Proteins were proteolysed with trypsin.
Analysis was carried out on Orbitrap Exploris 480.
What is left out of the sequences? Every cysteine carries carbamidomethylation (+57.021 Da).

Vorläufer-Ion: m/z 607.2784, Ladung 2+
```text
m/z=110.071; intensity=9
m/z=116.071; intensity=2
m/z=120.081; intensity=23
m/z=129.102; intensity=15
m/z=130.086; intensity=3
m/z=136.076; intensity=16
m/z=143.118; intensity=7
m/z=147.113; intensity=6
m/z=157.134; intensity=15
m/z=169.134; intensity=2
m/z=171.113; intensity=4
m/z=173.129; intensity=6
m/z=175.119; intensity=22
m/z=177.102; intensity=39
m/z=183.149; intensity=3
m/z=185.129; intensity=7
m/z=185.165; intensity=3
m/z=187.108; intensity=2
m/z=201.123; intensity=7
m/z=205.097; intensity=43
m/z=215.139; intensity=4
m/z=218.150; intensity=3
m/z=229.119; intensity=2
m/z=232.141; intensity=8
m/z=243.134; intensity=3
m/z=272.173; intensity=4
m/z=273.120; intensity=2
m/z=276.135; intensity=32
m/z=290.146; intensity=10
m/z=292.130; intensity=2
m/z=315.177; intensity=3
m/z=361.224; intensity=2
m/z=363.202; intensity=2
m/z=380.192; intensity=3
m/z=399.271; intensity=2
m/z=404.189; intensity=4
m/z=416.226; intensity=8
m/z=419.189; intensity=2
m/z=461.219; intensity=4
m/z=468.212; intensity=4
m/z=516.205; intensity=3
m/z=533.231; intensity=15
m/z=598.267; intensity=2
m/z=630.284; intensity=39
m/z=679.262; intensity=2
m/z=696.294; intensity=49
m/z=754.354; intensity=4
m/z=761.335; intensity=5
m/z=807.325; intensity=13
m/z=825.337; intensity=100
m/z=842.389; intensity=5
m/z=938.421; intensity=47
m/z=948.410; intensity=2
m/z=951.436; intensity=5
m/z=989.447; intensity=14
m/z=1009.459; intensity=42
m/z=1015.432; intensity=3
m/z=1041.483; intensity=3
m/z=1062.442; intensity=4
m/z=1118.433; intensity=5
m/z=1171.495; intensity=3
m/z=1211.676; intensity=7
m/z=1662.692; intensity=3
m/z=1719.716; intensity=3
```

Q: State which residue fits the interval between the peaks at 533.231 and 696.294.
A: Measured gap 163.063 versus residue mass 163.063: a match to tyrosine (Y).

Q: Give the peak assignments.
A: Imm-F (120.081); Imm-Y (136.076); internal-AI-CO (157.134); y(1)+ (175.119); a(2)+ (177.102); internal-AI (185.129); b(2)+ (205.097); internal-IE-CO (215.139); internal-IE (243.134); y(2)-NH3+ (273.120); b(3)+ (276.135); y(2)+ (290.146); y(3)+ (419.189); y(4)-NH3+ (516.205); y(4)+ (533.231); p-H2O++ (598.267); y(5)-NH3+ (679.262); y(5)+ (696.294); y(6)-H2O+ (807.325); y(6)+ (825.337); y(7)+ (938.421); y(8)+ (1009.459)

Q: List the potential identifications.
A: {"GFAIEYNEDR": 0.99}